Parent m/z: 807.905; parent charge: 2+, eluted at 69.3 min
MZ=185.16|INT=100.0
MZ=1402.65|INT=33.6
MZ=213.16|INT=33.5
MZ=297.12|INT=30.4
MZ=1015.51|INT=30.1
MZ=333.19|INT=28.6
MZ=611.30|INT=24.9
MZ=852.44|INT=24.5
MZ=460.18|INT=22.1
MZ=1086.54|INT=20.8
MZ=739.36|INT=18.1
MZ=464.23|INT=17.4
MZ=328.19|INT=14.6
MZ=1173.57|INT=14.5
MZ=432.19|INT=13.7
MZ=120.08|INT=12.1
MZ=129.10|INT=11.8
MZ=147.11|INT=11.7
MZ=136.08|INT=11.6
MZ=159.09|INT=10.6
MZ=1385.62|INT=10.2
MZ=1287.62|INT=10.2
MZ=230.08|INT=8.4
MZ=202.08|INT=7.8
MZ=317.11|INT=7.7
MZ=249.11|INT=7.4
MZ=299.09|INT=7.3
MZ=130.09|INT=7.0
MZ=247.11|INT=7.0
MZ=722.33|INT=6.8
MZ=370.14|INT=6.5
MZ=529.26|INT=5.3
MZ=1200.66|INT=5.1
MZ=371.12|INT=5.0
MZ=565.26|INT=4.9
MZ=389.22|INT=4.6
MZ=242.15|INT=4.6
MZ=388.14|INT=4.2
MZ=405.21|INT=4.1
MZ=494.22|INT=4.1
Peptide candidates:
#1 LVDNSAYLQFMWK (confidence 0.99)
Modified residues: none
Molecular formula: C76H111N17O20S
Monoisotopic mass: 1613.7912 Da
Explained intensity: 81%
Bonds covered: 11 of 12
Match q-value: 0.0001
Protein's organism: Psylliodes chrysocephalus
Observed mass: 1613.795 Da
Labelled peaks:
120.08 → immonium F
129.10 → y1-H2O
130.09 → y1-NH3
136.08 → immonium Y
147.11 → y1
159.09 → immonium W
185.16 → a2
202.08 → int(NS)
213.16 → b2
230.08 → int(DN)
242.15 → int(LQ)
317.11 → int(DNS)
328.19 → b3
333.19 → y2
388.14 → int(DNSA)
389.22 → int(LQF)
405.21 → int(YLQ)
464.23 → y3
529.26 → b5
611.30 → y4
722.33 → y5-NH3
739.36 → y5
852.44 → y6
1015.51 → y7
1086.54 → y8
1173.57 → y9
1287.62 → y10
1385.62 → y11-NH3
1402.65 → y11

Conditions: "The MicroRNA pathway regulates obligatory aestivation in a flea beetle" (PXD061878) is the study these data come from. The sample was prepared from Psylliodes chrysocephalus. Sample details: material: whole body, adult females (pool of 4). enzyme=trypsin. Note that the data were acquired on Q Exactive with HCD fragmentation.